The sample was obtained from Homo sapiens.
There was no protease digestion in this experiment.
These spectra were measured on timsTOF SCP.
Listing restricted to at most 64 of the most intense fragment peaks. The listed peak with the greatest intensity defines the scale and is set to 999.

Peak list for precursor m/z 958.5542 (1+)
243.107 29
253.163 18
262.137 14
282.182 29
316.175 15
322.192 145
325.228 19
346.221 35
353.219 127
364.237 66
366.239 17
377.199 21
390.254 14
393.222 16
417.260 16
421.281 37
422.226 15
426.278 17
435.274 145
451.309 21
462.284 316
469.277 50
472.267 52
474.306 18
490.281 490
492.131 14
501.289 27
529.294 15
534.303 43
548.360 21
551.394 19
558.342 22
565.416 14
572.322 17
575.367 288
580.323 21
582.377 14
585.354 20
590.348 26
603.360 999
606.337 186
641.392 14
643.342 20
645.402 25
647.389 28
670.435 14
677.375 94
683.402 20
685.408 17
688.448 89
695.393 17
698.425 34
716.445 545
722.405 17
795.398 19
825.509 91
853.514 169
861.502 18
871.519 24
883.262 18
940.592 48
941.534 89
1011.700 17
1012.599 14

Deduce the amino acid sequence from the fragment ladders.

Precursor: m/z 958.5542; charge: 1+; neutral mass: 957.547 Da.

y series, read from the C-terminus, starting from water plus a proton (19.018):
y2 243.107: +224.089 = possibly H + S
y4 469.277: +226.170 = maybe L/I + L/I
y5 606.337: +137.060 = H
y6 677.375: +71.038 = A
y8 861.502: +184.127 = possibly A + L/I
Mass difference, last y ion to MH+: 97.05 = P

b ladder, starting at 1.007 for a proton, read from the N-terminus:
b ion 282.182: +281.175 = residues left unassigned
b ion 353.219: +71.037 = A
b ion 490.281: +137.062 = H
b ion 603.360: +113.079 = L/I
b ion 716.445: +113.085 = L/I
b ion 853.514: +137.069 = H
Last b ion to MH+ minus water: 87.03 = S

Result: P[gap 184.127]AHLLHS, incomplete where a mass is shown. Each L may be isoleucine.

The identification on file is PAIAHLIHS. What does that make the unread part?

- AI: calculated 184.121, observed 184.127
The whole peptide comes to 957.540 Da, against 957.547 measured.

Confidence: 99%
Identified fragments: 243.11: y2; 282.18: b3; 322.19: int(IAH); 325.23: a4; 353.22: b4; 364.24: int(HLI); 393.22: int(AIAH); 435.27: int(IAHL); 462.28: a5; 469.28: y4; 472.27: b5-H2O; 490.28: b5; 501.29: int(HLIH); 575.37: a6; 585.35: b6-H2O; 603.36: b6; 606.34: y5; 677.38: y6; 688.45: a7; 698.43: b7-H2O; 716.45: b7; 825.51: a8; 853.51: b8; 861.50: y8; 941.53: precursor-NH3